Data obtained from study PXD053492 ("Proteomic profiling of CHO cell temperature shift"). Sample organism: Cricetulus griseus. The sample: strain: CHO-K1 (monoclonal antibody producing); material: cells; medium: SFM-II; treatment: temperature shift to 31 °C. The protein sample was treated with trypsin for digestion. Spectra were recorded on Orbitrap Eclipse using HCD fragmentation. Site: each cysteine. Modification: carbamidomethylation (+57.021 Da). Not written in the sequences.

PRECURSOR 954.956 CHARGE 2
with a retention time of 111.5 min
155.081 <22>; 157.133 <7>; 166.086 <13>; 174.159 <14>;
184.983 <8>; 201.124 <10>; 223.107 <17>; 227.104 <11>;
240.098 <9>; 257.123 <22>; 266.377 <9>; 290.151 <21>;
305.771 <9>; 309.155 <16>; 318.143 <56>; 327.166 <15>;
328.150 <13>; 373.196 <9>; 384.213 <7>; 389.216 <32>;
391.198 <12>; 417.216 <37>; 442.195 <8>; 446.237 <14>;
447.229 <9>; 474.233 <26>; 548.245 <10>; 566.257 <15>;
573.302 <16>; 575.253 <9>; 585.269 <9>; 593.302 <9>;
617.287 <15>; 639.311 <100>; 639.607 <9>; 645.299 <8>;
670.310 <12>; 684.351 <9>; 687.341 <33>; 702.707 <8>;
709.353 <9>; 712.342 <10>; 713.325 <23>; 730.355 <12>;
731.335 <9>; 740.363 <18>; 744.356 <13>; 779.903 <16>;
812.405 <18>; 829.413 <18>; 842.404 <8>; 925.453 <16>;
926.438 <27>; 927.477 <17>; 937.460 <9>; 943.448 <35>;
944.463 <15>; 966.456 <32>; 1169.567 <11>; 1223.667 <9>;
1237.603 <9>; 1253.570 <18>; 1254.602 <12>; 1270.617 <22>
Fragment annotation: 155.081 int(PG), 166.086 y1, 223.107 y2, 227.104 int(PE), 240.098 b2-NH3, 257.123 b2, 309.155 int(QPT-H2O), 318.143 int(PGY), 327.166 int(QPT), 328.150 int(PET), 417.216 int(PGYV), 442.195 int(NPET), 474.233 int(PTQF), 566.257 b5-NH3, 573.302 int(PTQFV), 639.311 y6, 687.341 int(PTQFVN), 712.342 b6-H2O, 713.325 b6-NH3, 730.355 b6, 740.363 y7, 812.405 b7-NH3, 829.413 b7, 925.453 b8-H2O, 926.438 b8-NH3, 943.448 b8, 966.456 y9, 1169.567 b10, 1253.570 b11-NH3, 1270.617 b11
Putative IDs:
  QQPTQFVNPETPGYVGF, 99%
Modified residues: none | Formula: C88H125N21O27 | Share of listed intensity explained: 64% | Residues the ladder does not order: P3-F6, P9-E10, P12-V15